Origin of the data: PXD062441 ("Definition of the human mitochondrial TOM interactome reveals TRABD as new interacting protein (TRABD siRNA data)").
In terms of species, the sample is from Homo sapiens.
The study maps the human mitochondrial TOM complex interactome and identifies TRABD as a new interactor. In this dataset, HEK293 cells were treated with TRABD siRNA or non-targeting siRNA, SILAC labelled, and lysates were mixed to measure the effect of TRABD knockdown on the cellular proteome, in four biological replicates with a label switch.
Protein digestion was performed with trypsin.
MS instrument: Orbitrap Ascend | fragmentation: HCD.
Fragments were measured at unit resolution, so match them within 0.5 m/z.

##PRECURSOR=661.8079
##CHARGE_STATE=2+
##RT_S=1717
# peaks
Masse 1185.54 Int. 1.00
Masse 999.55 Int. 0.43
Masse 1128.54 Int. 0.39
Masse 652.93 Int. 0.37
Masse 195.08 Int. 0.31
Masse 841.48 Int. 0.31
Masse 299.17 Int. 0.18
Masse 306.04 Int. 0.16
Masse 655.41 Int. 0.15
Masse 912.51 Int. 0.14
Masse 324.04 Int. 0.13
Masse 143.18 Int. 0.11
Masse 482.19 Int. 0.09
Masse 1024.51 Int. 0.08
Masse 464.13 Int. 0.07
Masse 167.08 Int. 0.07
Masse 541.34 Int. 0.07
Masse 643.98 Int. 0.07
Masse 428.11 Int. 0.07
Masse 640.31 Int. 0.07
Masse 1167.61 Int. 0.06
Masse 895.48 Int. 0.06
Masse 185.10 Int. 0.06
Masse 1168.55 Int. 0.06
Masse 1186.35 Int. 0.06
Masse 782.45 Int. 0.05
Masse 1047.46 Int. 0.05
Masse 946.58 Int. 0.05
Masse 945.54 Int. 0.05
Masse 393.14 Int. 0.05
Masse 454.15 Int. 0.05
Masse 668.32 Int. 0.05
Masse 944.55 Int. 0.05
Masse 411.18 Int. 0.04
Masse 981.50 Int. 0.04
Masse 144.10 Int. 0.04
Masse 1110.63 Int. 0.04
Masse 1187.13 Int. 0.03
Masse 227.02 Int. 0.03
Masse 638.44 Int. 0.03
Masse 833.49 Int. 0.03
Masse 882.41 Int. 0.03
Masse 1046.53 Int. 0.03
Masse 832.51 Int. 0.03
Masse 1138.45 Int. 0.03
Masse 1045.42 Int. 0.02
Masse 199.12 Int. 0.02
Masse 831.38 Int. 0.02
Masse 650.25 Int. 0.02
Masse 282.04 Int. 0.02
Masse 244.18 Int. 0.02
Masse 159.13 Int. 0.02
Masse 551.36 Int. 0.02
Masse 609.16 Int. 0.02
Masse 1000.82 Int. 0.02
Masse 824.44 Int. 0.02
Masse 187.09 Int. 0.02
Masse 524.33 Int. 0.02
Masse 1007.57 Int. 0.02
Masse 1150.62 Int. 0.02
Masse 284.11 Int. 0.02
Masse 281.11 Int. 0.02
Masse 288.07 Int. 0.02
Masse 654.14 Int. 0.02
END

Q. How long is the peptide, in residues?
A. The peptide has 11 residues.

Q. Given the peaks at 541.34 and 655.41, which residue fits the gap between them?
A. Taking the difference yields 114.07, in agreement with asparagine (N), residue mass 114.04.

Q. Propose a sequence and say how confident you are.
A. HGESAWNLENR[Label:13C(6)15N(4)] [99%]

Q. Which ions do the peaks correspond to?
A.
159.13: imm W
185.10: y_1
195.08: b_2
281.11: y_2-H2O
299.17: y_2
306.04: b_3-H2O
324.04: b_3
393.14: b_4-H2O
428.11: y_3
464.13: b_5-H2O
482.19: b_5
524.33: y_4-NH3
541.34: y_4
640.31: a_6
650.25: b_6-H2O
652.93: p-H2O 2+
655.41: y_5
668.32: b_6
782.45: b_7
824.44: y_6-NH3
841.48: y_6
912.51: y_7
981.50: y_8-H2O
999.55: y_8
1024.51: b_9
1128.54: y_9
1138.45: b_10
1167.61: y_10-H2O
1185.54: y_10
1186.35: y_10 M+1